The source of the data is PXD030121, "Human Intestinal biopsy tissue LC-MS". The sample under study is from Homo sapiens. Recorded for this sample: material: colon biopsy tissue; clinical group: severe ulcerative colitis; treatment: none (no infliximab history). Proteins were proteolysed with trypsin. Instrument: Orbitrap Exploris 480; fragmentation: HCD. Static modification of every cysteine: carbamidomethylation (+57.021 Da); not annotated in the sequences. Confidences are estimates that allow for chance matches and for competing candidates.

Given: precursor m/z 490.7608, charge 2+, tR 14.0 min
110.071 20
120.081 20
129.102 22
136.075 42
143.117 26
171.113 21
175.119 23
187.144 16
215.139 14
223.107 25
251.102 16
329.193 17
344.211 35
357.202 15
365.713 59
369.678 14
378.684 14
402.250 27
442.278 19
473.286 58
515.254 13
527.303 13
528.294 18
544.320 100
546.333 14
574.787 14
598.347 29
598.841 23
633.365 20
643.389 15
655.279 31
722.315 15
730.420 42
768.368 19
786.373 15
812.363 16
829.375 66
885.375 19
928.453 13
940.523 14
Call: YSPSLK(carb)SR
Reliability: highly likely
PTMs: carbamylation on K6
Formula: C42H69N13O14
Theoretical neutral mass: 979.5087 Da
Error: -1.7 ppm
Share of listed intensity explained: 25%
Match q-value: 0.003
Order not shown by the fragments: Y1-S2, L5-S7
Assignments:
y1	175.119
y4	546.333
y5	633.365
y6	730.420
y6++	365.713
b2	251.102
y6-NH3++	357.202
a2	223.107
imm Y	136.075